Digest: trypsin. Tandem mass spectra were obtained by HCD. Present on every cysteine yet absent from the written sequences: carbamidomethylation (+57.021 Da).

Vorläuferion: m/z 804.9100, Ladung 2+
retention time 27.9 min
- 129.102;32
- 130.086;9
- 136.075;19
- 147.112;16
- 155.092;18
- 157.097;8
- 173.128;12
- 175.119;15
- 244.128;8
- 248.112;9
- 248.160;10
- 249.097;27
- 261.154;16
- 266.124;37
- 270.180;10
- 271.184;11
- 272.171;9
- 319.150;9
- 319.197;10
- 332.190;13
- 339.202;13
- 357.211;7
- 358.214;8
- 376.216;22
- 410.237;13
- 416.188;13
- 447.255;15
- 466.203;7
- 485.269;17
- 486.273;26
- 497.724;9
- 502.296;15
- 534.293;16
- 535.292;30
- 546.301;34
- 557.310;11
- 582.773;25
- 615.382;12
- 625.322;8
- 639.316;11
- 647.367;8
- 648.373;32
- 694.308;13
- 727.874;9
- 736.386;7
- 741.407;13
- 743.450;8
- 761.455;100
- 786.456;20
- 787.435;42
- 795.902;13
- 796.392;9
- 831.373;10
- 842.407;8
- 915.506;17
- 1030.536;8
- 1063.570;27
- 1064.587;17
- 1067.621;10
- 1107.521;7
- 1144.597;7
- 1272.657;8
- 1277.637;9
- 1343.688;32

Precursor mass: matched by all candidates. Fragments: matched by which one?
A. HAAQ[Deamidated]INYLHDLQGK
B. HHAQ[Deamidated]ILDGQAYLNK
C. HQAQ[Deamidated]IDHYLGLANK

It is C, HQAQ[Deamidated]IDHYLGLANK.

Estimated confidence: high
Fragment annotation: 129.102 (y1-18) | 130.086 (y1-17) | 136.075 (imm. Y) | 147.112 (y1) | 244.128 (y2-17) | 248.112 (b2-18) | 249.097 (b2-17) | 261.154 (y2) | 266.124 (b2) | 319.150 (b3-18) | 332.190 (y3) | 416.188 (b7^2) | 466.203 (b4) | 485.269 (y5-17) | 497.724 (b8^2) | 502.296 (y5) | 582.773 (b10^2) | 615.382 (y6) | 639.316 (b11^2) | 694.308 (b6) | 727.874 (y13-17^2) | 736.386 (y13^2) | 795.902 (prec-18^2) | 796.392 (prec-17^2) | 831.373 (b7) | 915.506 (y8) | 1030.536 (y9) | 1107.521 (b9) | 1272.657 (y11) | 1277.637 (b11) | 1343.688 (y12)